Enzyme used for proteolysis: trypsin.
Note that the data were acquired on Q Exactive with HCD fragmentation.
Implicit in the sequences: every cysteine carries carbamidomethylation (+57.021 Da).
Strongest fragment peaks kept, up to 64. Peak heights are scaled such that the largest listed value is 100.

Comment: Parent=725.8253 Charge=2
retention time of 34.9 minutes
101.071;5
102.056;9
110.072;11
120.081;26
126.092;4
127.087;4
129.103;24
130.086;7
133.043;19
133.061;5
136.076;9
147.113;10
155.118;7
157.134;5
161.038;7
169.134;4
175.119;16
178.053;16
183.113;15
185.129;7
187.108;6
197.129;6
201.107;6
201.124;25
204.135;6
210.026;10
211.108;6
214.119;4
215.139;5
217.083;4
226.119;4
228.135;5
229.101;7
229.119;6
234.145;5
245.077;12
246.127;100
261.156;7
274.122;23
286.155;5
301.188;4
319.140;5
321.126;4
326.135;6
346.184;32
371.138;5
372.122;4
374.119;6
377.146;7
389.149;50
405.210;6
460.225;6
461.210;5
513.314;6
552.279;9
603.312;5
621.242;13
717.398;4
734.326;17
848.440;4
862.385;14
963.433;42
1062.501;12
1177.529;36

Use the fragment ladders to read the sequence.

For the precursor at m/z 725.8253 in charge state 2+, the neutral mass is 1449.636 Da.

The y ions, taken from the C-terminus, build up from water plus a proton (19.018):
y1 175.119: +156.101 = R
y3 346.184: +171.065 = perhaps G + N (order unknown)
y4 461.210: +115.026 = D
y5 621.242: +160.032 = C(+57.02)
y6 734.326: +113.084 = L/I
y7 862.385: +128.059 = Q
y8 963.433: +101.048 = T
y9 1062.501: +99.068 = V
y10 1177.529: +115.028 = a mass that would fit D
How far from the last y ion to MH+? 273.11 = perhaps C(+57.02) + L/I, or S + W (order unknown)

b ions read from the N-terminal end; the starting point is a proton (1.007):
b2 274.122: +273.115 = perhaps C(+57.02) + L/I, or S + W (order unknown)
b3 389.149: +115.027 = a mass that would fit D

From these steps alone: [273.115][115.027]VTQLCD[171.065]R. L stands for leucine or isoleucine, which have the same mass.

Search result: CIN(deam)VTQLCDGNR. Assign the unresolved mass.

273.115 = C(cam)I (calculated 273.115)
115.027 = N(deam) (calculated 115.027)
171.065 = GN (calculated 171.064)
Its calculated mass is 1449.634 Da, and the precursor gives 1449.636.

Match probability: 0.99
Assigned peaks: 101.071 is Q immonium, 133.043 is a1, 175.119 is y1, 183.113 is internal VT-H2O, 201.124 is internal VT, 229.119 is internal IN(deam), 246.127 is a2, 274.122 is b2, 346.184 is y3, 371.138 is b3-H2O, 372.122 is b3-NH3, 389.149 is b3, 461.210 is y4, 621.242 is y5, 734.326 is y6, 862.385 is y7, 963.433 is y8, 1062.501 is y9, 1177.529 is y10